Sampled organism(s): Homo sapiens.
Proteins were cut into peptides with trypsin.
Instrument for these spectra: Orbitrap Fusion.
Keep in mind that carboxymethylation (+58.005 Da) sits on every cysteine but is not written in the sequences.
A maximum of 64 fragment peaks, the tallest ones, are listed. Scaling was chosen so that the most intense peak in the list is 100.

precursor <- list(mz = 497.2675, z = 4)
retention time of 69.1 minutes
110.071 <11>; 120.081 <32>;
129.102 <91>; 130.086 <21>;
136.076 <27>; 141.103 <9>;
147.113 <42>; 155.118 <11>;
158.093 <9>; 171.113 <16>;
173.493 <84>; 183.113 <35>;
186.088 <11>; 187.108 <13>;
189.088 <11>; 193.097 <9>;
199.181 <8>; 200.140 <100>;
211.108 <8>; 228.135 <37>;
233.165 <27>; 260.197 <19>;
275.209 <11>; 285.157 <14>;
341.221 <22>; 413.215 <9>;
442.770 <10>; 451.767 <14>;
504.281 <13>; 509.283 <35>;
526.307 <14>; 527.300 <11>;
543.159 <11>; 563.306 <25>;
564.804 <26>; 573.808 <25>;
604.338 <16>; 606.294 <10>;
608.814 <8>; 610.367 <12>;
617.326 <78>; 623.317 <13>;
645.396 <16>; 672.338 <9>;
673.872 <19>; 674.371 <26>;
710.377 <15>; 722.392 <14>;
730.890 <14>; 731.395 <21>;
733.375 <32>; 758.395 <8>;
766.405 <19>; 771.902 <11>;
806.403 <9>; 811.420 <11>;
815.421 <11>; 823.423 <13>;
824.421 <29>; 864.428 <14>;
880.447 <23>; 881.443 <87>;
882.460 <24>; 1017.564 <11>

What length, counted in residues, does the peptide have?
Length: 17 residues.

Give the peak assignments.
mz,ion
147.113,y1 +K
275.209,y2 +K
645.396,y5 +EQL
451.767,y7 2+ +EK
1017.564,y8 +D
509.283,y8 2+
573.808,y9 2+ +E
617.326,y10 2+ +S
673.872,y11 2+ +L
730.890,y12 2+ +N
766.405,y13 2+ +A
823.423,y14 2+ +N
228.135,b2 +NL
341.221,b3 +L
526.307,b5 +NA
129.102,y1-H2O
130.086,y1-NH3
442.770,y7-H2O 2+
564.804,y9-H2O 2+
608.814,y10-NH3 2+
211.108,b2-NH3
623.317,b6-NH3
200.140,a2
413.215,internal LNAN
674.371,y11 2+ 13C
731.395,y12 2+ 13C

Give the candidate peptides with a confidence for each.
NLLNANLSEDEKEQLKK, probability 0.99
Another precursor seems to contribute: IGNFSTDIK [z=2] - b2 171.113, y2 260.197, b3 285.157, y5 563.306, y6 710.377, y7 824.421, y8 881.443